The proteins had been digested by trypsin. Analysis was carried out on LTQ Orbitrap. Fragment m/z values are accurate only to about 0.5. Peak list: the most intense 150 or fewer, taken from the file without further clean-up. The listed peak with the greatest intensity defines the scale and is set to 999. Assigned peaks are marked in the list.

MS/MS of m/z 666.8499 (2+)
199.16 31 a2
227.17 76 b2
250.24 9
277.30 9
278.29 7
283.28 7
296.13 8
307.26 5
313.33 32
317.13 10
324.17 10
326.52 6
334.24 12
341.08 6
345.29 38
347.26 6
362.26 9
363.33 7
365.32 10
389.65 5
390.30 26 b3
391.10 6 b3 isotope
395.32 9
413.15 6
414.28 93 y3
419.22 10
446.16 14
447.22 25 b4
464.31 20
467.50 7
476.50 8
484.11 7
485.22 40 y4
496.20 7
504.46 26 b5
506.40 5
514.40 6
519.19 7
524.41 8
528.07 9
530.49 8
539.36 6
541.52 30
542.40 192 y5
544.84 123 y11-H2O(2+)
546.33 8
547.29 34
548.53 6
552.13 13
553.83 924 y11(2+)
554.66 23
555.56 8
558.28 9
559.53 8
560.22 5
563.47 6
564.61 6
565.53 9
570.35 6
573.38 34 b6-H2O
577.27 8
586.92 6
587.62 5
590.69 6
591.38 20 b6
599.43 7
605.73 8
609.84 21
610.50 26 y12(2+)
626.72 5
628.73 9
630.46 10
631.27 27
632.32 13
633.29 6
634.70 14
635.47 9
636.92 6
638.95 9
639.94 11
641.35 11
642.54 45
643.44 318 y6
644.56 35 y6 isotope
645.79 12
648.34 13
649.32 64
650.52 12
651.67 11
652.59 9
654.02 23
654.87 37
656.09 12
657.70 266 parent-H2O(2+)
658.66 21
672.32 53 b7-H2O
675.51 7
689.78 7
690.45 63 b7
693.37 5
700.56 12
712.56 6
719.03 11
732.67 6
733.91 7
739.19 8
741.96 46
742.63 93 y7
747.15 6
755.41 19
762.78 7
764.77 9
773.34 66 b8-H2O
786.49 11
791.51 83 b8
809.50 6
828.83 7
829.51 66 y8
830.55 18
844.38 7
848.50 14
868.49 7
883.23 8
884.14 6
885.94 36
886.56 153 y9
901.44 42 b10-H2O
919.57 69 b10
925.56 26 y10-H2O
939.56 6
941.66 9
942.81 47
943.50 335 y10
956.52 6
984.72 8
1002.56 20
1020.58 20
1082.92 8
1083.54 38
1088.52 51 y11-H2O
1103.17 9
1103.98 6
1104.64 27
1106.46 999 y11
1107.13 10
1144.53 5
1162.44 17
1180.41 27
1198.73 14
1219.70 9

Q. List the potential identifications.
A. IIYGGSVTGATC[Carbamidomethyl]K[Label:13C(6)], secure

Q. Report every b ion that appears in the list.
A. b2, b3, b4, b5, b6, b7, b8 and b10.

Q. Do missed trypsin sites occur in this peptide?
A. No missed sites.

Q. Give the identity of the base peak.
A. m/z 1106.46 is y11: the last 11 residues (YGGSVTGATCK), charge 1+.